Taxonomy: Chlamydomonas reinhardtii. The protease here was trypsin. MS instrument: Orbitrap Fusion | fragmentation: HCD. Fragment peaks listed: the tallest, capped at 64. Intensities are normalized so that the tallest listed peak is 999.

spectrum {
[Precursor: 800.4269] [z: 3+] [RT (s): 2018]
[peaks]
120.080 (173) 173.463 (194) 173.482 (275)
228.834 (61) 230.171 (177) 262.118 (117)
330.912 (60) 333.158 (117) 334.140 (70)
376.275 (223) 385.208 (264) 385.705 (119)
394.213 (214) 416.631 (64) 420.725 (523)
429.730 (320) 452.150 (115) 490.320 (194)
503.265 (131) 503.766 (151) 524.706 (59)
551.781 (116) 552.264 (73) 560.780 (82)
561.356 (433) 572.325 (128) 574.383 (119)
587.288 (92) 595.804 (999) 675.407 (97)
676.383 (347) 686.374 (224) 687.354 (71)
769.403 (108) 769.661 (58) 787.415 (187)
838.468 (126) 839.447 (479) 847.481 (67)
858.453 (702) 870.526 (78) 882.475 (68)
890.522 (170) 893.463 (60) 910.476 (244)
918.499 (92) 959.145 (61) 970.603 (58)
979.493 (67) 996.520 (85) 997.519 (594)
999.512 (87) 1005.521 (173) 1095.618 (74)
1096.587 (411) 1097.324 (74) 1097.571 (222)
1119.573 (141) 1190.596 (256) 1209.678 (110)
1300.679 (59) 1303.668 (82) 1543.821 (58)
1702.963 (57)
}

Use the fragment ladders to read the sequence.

Charge 3+ and m/z 800.4269 put the neutral mass of the precursor at 2398.259 Da.

y series, read from the C-terminus, starting from water plus a proton (19.018):
y1 376.275: +357.257 = K(+229.16)
y2 490.320: +114.045 = N
y3 561.356: +71.036 = A
y4 676.383: +115.027 = perhaps D
y5 839.447: +163.064 = Y
y6 910.476: +71.029 = A
y7 997.519: +87.043 = S
y8 1096.587: +99.068 = V
y9 1209.678: +113.091 = L/I
From the final y ion to the full peptide (MH+): 1189.59 = a gap, not read here

b series, N-terminal residue first, counted from a proton (1.007):
b? 572.325: +571.318 = a gap, not read here
b? 686.374: +114.049 = N
b? 787.415: +101.041 = T
b? 858.453: +71.038 = A
b? 1005.521: +147.068 = F
b? 1119.573: +114.052 = N
b? 1190.596: +71.023 = A
b? 1303.668: +113.072 = L/I

Partial sequence: {571.318}NTAFNALVSAY{115.027}ANK(+229.16). I and L are not distinguished.

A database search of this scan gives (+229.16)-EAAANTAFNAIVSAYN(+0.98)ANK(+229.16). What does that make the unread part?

(+229.16)-EAAA accounts for the 571.318 gap (calc. 571.317).
N(+0.98) accounts for the 115.027 gap (calc. 115.027).
Calculated mass 2398.253 Da; observed 2398.259 Da.

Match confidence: 99%
Explained peaks: b7 858.45, y7 997.52, y5 839.45, y3 561.36, y8 1096.59, y4 676.38, b10 1190.60, y6 910.48, b5 686.37, y1 376.28, y2 490.32, b6 787.42, intact tag 230.17, imm. F 120.08, b8 1005.52, b9 1119.57, b4 572.33, int. FN 262.12, int. AFN 333.16, y9 1209.68, b6-H2O 769.40, b11 1303.67, y7-H2O 979.49, y6-NH3 893.46